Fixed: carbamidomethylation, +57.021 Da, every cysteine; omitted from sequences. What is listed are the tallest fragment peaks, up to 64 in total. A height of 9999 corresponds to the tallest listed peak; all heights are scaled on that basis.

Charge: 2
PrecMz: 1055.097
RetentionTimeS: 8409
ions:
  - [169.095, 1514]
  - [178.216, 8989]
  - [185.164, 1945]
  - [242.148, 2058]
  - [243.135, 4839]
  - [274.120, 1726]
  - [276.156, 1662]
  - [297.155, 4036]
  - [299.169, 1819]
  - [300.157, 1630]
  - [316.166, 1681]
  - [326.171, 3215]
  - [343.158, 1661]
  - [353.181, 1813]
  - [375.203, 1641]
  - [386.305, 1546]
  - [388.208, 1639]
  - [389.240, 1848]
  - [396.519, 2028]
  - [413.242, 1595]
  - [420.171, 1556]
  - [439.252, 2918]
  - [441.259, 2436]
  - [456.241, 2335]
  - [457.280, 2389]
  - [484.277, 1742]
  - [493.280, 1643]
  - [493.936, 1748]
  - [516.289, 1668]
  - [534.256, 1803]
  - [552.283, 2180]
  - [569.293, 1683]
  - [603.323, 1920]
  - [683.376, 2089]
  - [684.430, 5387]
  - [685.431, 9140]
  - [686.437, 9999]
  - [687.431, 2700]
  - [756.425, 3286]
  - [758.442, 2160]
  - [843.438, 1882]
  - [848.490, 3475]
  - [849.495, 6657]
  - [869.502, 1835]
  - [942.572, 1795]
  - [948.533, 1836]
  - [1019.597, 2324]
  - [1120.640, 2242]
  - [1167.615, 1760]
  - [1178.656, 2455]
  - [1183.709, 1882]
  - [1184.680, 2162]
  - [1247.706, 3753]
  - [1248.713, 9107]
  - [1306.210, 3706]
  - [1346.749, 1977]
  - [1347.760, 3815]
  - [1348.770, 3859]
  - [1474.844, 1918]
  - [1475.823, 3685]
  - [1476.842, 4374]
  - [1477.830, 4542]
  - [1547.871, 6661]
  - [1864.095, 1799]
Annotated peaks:
* 276.156 = y2 +EK
* 389.240 = y3 +L
* 758.442 = y7
* 942.572 = y9 +AL
* 1183.709 = y11 +LQ
* 456.241 = b4
* 683.376 = b6 +NL
* 1167.615 = b10
* 552.283 = b5-H2O
* 185.164 = a2
Top candidate: VLQDNLDKLQALANALLEK (0.90)
Mods: none; Formula: C93H161N25O30; Share of listed intensity explained: 10%; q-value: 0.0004; Source protein: Mitochondrial inner membrane m-AAA protease component paraplegin (SPG7, Q9UQ90); Location: 717-735

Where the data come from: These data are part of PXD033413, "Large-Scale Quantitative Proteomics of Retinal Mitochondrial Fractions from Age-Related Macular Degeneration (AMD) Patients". This sample is of Homo sapiens origin. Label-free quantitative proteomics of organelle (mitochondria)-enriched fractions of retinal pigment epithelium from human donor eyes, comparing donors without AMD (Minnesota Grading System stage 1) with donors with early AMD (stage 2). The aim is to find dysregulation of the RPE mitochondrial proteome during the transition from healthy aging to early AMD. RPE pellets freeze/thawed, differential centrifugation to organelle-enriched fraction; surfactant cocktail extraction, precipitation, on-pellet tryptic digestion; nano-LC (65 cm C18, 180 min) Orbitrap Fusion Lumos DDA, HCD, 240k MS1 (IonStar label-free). Experimental condition: material: retinal pigment epithelium, organelle-enriched fraction; clinical group: no AMD (Minnesota Grading System stage 1). Enzyme used for proteolysis: trypsin. These spectra were measured on Orbitrap Fusion Lumos.